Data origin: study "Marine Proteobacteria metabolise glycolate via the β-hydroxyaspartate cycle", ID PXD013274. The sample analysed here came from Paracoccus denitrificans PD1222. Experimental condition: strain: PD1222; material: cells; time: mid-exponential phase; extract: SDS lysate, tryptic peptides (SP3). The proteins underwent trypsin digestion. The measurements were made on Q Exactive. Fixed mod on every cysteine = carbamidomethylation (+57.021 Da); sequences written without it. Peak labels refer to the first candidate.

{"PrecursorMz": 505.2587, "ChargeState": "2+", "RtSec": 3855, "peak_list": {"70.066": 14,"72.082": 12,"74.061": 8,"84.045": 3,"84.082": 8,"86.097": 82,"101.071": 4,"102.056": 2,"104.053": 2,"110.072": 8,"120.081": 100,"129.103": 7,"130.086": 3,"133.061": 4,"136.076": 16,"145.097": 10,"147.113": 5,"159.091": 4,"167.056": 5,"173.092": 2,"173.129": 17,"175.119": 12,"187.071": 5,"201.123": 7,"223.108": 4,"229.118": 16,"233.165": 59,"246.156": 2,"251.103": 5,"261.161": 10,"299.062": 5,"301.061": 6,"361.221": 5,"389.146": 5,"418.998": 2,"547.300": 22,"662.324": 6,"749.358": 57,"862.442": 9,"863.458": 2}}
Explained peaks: 175.119: y1 | 361.221: y3 | 547.300: y4 | 662.324: y5 | 749.358: y6 | 862.442: y7 | 261.161: b2 | 233.165: a2 | 173.129: LS-28 internal | 201.123: LS internal | 389.146: SDW internal | 72.082: imm(V) | 86.097: imm(L/I) | 120.081: imm(F) | 159.091: imm(W)
Shortlist:
#1 FLSDWVSR (confidence 0.99)
Modified residues: none; Formula: C47H68N12O13; Error: -0.0 ppm; Matched intensity: 73%; From protein: Chromosomal replication initiator protein DnaA (dnaA, A1B5X3); Protein's organism: Paracoccus denitrificans; Precursor neutral mass: 1008.503 Da